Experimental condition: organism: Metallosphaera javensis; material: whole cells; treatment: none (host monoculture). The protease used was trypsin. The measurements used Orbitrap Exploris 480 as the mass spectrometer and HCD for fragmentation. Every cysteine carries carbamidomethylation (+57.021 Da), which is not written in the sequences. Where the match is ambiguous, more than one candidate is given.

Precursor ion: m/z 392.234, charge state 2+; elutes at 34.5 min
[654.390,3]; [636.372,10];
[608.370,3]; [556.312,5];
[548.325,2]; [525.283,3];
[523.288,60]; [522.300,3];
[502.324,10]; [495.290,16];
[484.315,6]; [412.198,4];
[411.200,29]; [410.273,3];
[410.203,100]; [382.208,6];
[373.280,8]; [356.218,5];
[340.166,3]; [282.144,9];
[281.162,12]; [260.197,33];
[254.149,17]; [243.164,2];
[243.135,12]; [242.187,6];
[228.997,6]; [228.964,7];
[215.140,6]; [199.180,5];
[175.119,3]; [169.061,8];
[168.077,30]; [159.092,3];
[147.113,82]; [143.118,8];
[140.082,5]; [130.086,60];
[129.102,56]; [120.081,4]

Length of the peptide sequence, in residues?
The peptide is 7 residues long.

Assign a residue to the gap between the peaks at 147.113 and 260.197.
With a residue mass of 113.084, leucine or isoleucine (L/I) matches the gap of 113.084.

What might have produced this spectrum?
1. [-17.0265]-QGIEILK (99%)

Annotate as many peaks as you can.
147.113 -> y1; 260.197 -> y2; 373.280 -> y3; 502.324 -> y4; 169.061 -> b2; 282.144 -> b3; 129.102 -> y1-18; 130.086 -> y1-17; 242.187 -> y2-18; 484.315 -> y4-18; 254.149 -> a3; 356.218 -> internal-IEI

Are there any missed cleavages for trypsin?
No missed cleavages.

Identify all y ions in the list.
y1, y2, y3 and y4.

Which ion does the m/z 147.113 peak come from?
Peak m/z 147.113 -> y1: the last residue (K), charge 1+.